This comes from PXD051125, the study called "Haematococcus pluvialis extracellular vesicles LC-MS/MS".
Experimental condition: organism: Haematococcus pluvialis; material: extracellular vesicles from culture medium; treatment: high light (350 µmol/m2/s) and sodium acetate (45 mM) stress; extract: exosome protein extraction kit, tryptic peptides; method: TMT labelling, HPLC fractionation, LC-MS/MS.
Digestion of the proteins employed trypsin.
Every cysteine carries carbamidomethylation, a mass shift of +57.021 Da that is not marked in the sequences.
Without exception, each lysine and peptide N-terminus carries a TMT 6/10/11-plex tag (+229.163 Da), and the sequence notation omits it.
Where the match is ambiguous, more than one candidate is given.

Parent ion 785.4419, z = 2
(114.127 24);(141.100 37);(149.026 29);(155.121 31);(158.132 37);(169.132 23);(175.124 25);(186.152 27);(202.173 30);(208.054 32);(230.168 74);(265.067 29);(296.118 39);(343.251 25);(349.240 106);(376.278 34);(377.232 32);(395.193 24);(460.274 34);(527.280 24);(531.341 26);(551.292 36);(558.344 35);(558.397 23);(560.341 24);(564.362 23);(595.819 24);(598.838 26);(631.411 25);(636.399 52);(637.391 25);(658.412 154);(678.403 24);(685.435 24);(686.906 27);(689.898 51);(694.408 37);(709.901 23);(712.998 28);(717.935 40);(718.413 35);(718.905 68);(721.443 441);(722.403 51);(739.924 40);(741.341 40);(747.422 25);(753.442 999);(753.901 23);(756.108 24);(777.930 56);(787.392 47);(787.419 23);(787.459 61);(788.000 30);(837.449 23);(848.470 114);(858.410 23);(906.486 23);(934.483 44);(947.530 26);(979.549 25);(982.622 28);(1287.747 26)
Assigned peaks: 376.278 y1 | 636.399 y3 | 848.470 y5 | 947.530 y6 | 377.232 b1 | 722.403 b4 | 934.483 b6 | 460.274 b2-CH4SO | 658.412 b4-CH4SO | 349.240 a1 | 694.408 a4 | 906.486 a6 | 753.442 p-CH4SO++ | 230.168 whole tag
First choice: FM[Oxidation]VVPDM[Oxidation]LK [good, 90%]
Precursor error: -1.2 ppm
Share of listed intensity explained: 48%
Neutral mass: 1568.869 Da
Residues the ladder does not order: M2-V3, P5-D6, M7-L8